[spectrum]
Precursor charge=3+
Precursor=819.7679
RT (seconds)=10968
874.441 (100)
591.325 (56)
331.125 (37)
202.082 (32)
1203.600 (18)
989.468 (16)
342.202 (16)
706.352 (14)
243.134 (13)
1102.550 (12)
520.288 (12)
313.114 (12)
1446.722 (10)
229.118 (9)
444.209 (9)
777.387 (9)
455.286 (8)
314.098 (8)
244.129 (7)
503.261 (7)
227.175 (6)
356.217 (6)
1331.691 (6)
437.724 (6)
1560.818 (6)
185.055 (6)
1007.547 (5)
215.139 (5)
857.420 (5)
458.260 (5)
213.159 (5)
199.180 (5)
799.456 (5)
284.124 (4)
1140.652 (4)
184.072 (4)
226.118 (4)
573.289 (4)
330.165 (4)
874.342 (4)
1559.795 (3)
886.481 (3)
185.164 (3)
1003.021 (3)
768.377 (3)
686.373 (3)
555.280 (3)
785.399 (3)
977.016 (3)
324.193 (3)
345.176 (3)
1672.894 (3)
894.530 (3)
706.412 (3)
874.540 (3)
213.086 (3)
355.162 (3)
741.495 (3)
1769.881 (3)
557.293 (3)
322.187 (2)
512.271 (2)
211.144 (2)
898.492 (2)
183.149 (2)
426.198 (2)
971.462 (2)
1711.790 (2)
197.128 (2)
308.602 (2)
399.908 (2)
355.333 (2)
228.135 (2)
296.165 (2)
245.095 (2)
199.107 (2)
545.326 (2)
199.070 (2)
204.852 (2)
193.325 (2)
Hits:
1) NSEILEVLIDKTLDPADAPTFR (confidence 99%)
Mods: none; Monoisotopic mass: 2456.2799 Da; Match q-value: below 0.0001; Protein match: Pyruvate, phosphate dikinase (ppd, Q8KBV0); Measured neutral mass: 2456.282 Da
Peak identities: {"322.187": "y2", "520.288": "y4", "591.325": "y5", "296.165": "y5^2", "706.352": "y6", "777.387": "y7", "874.441": "y8", "437.724": "y8^2", "989.468": "y9", "1102.550": "y10", "1203.600": "y11", "1331.691": "y12", "1446.722": "y13", "1559.795": "y14", "1672.894": "y15", "886.481": "y16^2", "1007.547": "y18^2", "202.082": "b2", "331.125": "b3", "444.209": "b4", "557.293": "b5", "785.399": "b7", "898.492": "b8", "503.261": "y4-NH3", "857.420": "y8-NH3", "971.462": "y9-H2O", "184.072": "b2-H2O", "185.055": "b2-NH3", "313.114": "b3-H2O", "314.098": "b3-NH3", "426.198": "b4-H2O", "768.377": "b7-NH3", "185.164": "int. VL-CO", "197.128": "int. TL-H2O", "199.107": "int. PT", "199.180": "int. IL-CO", "213.086": "int. DP", "213.159": "int. VL", "215.139": "int. TL", "227.175": "int. IL", "229.118": "int. EV", "243.134": "int. EI", "244.129": "int. DK", "284.124": "int. DPA", "324.193": "int. LEV-H2O", "330.165": "int. SEI", "342.202": "int. LEV", "345.176": "int. DKT", "355.162": "int. PADA", "356.217": "int. EIL", "455.286": "int. ILEV", "458.260": "int. IDKT"}

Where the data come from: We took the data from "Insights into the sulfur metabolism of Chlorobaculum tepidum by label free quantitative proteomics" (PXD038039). The sample analysed here came from Chlorobaculum tepidum TLS. Sample details: material: whole cell lysate; time: 40 hours post incubation. Peptides were generated by digestion with trypsin. Fragmentation by HCD.